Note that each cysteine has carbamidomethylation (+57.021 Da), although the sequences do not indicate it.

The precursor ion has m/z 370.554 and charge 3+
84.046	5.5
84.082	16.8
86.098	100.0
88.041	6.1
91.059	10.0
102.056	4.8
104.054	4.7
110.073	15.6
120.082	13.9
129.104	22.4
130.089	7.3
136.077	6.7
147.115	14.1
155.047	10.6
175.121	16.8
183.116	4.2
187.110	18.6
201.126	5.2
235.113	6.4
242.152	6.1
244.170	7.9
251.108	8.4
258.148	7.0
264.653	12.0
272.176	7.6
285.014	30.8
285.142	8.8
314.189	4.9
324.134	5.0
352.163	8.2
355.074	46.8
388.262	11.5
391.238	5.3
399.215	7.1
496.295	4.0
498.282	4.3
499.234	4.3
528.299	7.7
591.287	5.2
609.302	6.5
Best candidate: GEHLTAILQK
Probability correct: 0.50
Alternatives: another sequence or form 0.50
Observed mass: 1108.640 Da
Labelled peaks: 147.12 = y1, 388.26 = y3, 324.13 = b3, 609.30 = b6, 129.10 = y1-18, 130.09 = y1-17, 258.15 = y2-17, 591.29 = b6-18, 84.05 = E-18 immonium, 84.08 = K-17 immonium, 86.10 = L/I immonium, 102.06 = E immonium, 110.07 = H immonium

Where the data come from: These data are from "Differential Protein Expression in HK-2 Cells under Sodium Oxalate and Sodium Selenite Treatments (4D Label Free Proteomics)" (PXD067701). Origin (species): Homo sapiens. Sample details: strain: HK-2; material: cells. Peptides were produced with trypsin as the protease. Mass spectrometer Q Exactive, fragmentation HCD.